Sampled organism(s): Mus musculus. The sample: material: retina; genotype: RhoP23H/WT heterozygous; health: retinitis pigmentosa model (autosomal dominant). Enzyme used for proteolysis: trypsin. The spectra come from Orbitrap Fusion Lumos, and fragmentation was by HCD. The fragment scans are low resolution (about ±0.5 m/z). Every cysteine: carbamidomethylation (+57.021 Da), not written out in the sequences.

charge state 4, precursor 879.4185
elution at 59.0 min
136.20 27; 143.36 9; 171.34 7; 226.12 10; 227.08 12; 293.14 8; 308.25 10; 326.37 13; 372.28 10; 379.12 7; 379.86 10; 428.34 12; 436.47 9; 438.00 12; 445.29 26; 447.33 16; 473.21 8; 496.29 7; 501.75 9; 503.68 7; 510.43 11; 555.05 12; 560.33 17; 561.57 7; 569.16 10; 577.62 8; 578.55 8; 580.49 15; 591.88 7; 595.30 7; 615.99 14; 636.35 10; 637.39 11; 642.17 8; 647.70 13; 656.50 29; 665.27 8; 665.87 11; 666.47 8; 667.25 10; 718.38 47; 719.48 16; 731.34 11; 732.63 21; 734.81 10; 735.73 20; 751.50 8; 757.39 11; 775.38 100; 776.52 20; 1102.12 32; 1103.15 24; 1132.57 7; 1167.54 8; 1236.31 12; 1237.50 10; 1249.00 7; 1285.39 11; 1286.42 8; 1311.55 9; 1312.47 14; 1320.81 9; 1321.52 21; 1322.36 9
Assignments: 445.29: y4; 560.33: y5; 718.38: y7; 775.38: y8; 438.00: y9++; 1102.12: y23++; 636.35: b5; 751.50: b6; 1236.31: b23++; 1321.52: b25++; 757.39: y8-H2O; 136.20: Imm-Y; 719.48: y7 M+1; 776.52: y8 M+1
Top candidate: KCFSIDN[Deamidated]PGYEPEVVAVHPGGDTVAVGGTDGNVR
Match confidence: low, 45%
Competing matches: KCFSIDNPGYEPEVVAVHPGGDTVAVGGTDGNVR at M+1, very low, 20%; none of these, very low, 35%
The extra dalton could be deamidation or an isotope peak.